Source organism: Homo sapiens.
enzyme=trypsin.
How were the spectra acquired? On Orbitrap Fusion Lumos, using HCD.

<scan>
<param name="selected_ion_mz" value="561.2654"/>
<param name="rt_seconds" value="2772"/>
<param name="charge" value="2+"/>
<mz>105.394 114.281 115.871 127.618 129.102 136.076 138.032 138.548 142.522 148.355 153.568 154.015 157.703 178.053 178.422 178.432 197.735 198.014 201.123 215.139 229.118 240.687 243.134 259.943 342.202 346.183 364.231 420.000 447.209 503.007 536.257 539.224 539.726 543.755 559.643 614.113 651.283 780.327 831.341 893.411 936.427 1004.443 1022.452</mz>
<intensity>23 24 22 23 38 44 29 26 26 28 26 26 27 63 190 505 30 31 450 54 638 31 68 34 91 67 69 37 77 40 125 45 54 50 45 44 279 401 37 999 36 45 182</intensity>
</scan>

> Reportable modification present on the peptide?
Yes, this peptide has oxidation to kynurenine on W6.

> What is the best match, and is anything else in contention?
VELEDW[+3.9949]NGR
Reliability: high, 90%

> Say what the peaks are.
893.411 -> y7, 229.118 -> b2, 201.123 -> a2, 780.327 -> y6, 651.283 -> y5, 1022.452 -> y8, 536.257 -> y4, 342.202 -> b3, 447.209 -> y7^2+, 243.134 -> internal-EL, 346.183 -> y3, 215.139 -> internal-EL-CO, 1004.443 -> y8-H2O

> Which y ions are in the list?
y3, y4, y5, y6, y7 and y8.

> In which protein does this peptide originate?
Fibrinogen gamma chain (FGG, P02679), residues 274 to 282.